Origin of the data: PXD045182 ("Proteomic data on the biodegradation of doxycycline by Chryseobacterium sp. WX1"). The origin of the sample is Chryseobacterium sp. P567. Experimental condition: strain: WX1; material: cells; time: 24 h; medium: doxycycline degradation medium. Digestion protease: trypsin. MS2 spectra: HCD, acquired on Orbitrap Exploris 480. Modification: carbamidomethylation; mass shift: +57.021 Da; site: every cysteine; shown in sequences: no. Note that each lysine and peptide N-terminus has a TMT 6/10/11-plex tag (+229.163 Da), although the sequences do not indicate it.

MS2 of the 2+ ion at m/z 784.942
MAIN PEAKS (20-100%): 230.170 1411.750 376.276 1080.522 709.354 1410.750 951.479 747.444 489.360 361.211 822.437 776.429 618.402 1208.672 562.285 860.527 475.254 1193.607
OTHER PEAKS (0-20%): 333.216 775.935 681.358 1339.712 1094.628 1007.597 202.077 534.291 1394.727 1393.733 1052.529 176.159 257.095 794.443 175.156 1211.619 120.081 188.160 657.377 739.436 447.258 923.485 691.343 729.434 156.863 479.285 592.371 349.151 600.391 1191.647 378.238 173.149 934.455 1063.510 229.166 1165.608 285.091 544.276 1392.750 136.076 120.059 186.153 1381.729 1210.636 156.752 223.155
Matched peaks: 376.276 = y1 +K, 489.360 = y2 +L, 618.402 = y3 +E, 747.444 = y4 +E, 860.527 = y5 +I, 1007.597 = y6 +F, 1094.628 = y7 +S, 1208.672 = y8 +N, 361.211 = b1 +M, 475.254 = b2 +N, 562.285 = b3 +S, 709.354 = b4 +F, 822.437 = b5 +I, 951.479 = b6 +E, 1080.522 = b7 +E, 1193.607 = b8 +L, 600.391 = y3-H2O, 729.434 = y4-H2O, 1191.647 = y8-NH3, 544.276 = b3-H2O, 691.343 = b4-H2O, 934.455 = b6-NH3, 333.216 = a1, 447.258 = a2, 534.291 = a3, 681.358 = a4, 794.443 = a5, 923.485 = a6, 1052.529 = a7, 1165.608 = a8, 775.935 = precursor-H2O(2+), 776.429 = precursor-NH3(2+), 349.151 = int(NSF), 120.081 = imm F, 230.170 = intact tag
Sequence: MNSFIEELK (high)
Mods: only the fixed ones | Molecular formula: C65[13C]8H119N13[15N]2O20S | Explained intensity: 73% | Cleavages seen: 8 of 8 | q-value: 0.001 | Neutral mass: 1567.869 Da